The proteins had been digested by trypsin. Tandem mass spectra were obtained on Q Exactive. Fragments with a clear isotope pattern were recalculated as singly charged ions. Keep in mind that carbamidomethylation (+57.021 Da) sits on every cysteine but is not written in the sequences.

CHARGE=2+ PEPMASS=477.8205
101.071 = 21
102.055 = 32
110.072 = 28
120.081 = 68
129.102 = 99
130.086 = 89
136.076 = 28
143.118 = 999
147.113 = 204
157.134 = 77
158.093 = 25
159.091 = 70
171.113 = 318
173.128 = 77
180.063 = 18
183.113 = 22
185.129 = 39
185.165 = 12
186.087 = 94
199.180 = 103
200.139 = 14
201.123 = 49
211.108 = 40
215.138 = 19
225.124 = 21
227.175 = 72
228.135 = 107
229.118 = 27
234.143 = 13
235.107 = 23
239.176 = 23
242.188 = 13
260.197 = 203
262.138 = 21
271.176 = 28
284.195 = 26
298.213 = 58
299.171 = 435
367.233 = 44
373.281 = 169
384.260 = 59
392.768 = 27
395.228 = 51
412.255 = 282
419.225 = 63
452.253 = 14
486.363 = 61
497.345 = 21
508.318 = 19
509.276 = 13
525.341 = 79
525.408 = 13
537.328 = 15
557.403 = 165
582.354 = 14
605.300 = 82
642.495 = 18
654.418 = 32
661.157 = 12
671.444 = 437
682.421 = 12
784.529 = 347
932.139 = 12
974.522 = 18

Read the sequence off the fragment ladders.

The precursor at m/z 477.8205 with charge 2+ has a neutral mass of 953.626 Da.

y series from the C-terminal end, starting value H2O + H+ (19.018):
y1 147.113: +128.095 = K
y2 260.197: +113.084 = L/I
y3 373.281: +113.084 = L/I
y4 486.363: +113.082 = L/I
y5 557.403: +71.040 = A
y6 671.444: +114.041 = N
y7 784.529: +113.085 = L/I
Last y ion to MH+: 170.10 = a gap, perhaps A + V, or G + L/I

For the b series, read from the N-terminus and start from a proton (1.007):
b2 171.113: +170.106 = a gap, perhaps A + V, or G + L/I
b3 284.195: +113.082 = L/I

Reading, N- to C-terminus: <gap 170.106>LNALLLK (unresolved stretches are given as masses). Leu and Ile weigh the same, so both are written L.

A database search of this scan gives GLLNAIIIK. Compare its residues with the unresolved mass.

The gap of 170.106 is GL, calculated 170.106.
Total: 953.627 Da calculated, 953.626 Da from the precursor.

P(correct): 99%
Peak labels: 129.102 (y1-H2O), 130.086 (y1-NH3), 143.118 (a2), 147.113 (y1), 157.134 (internal AI-CO), 158.093 (internal NA-CO), 171.113 (b2), 185.129 (internal AI), 186.087 (internal NA), 199.180 (internal LL-CO), 200.139 (internal LN-CO), 227.175 (internal LL), 228.135 (internal LN), 242.188 (y2-H2O), 260.197 (y2), 284.195 (b3), 298.213 (internal AII), 299.171 (internal LNA), 373.281 (y3), 392.768 (y7 2+), 412.255 (internal LLNA), 452.253 (b5-NH3), 486.363 (y4), 557.403 (y5), 654.418 (y6-NH3), 671.444 (y6), 784.529 (y7)